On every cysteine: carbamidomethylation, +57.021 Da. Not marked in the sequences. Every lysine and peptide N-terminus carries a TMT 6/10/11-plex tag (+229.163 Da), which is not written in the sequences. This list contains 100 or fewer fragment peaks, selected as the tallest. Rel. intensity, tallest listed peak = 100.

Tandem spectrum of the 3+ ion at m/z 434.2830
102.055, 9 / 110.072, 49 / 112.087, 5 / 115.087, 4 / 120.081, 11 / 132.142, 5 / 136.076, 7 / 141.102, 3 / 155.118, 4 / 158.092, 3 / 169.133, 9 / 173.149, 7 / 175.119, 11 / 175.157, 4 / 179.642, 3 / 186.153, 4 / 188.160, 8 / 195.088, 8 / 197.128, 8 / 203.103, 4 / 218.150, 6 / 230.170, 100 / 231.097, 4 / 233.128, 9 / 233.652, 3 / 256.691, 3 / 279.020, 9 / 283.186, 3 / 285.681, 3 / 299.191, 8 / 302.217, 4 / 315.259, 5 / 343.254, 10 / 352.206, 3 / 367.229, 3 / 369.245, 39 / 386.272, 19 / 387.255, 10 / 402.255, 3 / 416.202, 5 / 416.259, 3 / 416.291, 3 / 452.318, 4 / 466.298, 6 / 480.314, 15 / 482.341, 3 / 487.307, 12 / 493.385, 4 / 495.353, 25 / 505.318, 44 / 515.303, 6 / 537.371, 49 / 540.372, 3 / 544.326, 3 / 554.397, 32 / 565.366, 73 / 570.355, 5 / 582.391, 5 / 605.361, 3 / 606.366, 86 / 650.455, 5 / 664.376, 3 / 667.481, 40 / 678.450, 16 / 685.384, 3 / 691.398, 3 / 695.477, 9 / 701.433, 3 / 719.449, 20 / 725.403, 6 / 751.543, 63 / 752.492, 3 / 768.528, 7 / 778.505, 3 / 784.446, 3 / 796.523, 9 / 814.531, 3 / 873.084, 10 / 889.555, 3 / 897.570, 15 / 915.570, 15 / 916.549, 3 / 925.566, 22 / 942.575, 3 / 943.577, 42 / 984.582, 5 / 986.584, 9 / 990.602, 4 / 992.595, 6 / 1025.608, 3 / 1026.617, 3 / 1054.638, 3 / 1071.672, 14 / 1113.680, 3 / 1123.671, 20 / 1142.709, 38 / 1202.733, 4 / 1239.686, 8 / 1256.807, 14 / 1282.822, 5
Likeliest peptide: RPVITEK
ID confidence: high
Alternatives: nothing close
PTMs: only the fixed ones | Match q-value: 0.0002 | Protein: Large ribosomal subunit protein uL23 (rplW, Q99S23) | Species: Staphylococcus aureus | Stretches of unproven order: P2-V3
Peak annotations: 102.055: immonium E, 112.087: immonium R-NH3, 230.170: cleaved tag, 233.652: b2-NH3++, 283.186: b3-NH3++, 386.272: b1, 466.298: b2-NH3, 487.307: y2-H2O, 505.318: y2, 554.397: a3, 565.366: b3-NH3, 582.391: b3, 606.366: y3, 667.481: a4, 678.450: b4-NH3, 695.477: b4, 701.433: y4-H2O, 719.449: y4, 768.528: a5, 796.523: b5, 897.570: a6, 915.570: y6, 925.566: b6

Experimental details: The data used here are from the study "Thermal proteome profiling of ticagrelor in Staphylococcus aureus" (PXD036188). Sample from Staphylococcus aureus. Cells or lysate treated with ticagrelor doses, heated across a temperature range; soluble protein collected, processed by modified SP3, trypsin-digested, TMT-labelled, analysed by shotgun LC-MS/MS on a Q Exactive Orbitrap. The sample: tmt mix: ticagrelor doses and temperatures (2D thermal proteome profiling). Digestion: trypsin. Note that the instrument was Q Exactive.